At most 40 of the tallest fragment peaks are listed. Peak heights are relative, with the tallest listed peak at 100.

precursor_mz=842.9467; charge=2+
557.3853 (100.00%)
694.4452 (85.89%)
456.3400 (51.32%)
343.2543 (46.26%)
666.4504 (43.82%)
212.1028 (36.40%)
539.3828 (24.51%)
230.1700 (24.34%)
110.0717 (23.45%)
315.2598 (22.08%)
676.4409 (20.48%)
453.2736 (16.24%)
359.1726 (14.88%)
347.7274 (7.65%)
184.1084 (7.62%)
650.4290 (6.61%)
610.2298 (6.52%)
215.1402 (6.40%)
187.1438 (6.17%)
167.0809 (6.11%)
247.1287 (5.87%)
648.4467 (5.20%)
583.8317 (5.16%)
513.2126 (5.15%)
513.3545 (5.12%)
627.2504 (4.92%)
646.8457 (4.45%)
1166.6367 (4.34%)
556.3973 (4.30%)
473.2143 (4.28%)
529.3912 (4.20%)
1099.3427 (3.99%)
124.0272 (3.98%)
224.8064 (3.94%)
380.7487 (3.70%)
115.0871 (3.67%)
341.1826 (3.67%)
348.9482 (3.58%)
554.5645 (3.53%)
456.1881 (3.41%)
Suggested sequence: [TMT6plex]-IITHPNFNGNTLD
Confidence: 0.99
Molecular formula: C72[13C]4H118N19[15N]O23; Mass error: +0.3 ppm; Intensity explained: 82%; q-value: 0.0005; Organism: Sus scrofa; Observed mass: 1683.879 Da; Residues whose order the peaks leave open: P5-N6, F7-N8, G9-T11, L12-D13
Annotation: imm(H) 110.0717 | internal PN-CO 184.1084 | internal IT-CO 187.1438 | internal PN 212.1028 | internal IT 215.1402 | whole tag 230.1700 | y2 247.1287 | a1 315.2598 | b1 343.2543 | internal PNF 359.1726 | b6++ 453.2736 | b2 456.3400 | internal PNFN 473.2143 | a3 529.3912 | b3 557.3853 | b8++ 583.8317 | a4 666.4504 | b4-H2O 676.4409 | b4 694.4452

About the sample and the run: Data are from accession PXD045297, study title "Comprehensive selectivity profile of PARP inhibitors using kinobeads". The material is from Homo sapiens. The sample: material: lysate mix of HEK293, K-562, HepG2 cells and placenta; method: kinobeads pull-down, TMT labelled. enzyme=trypsin.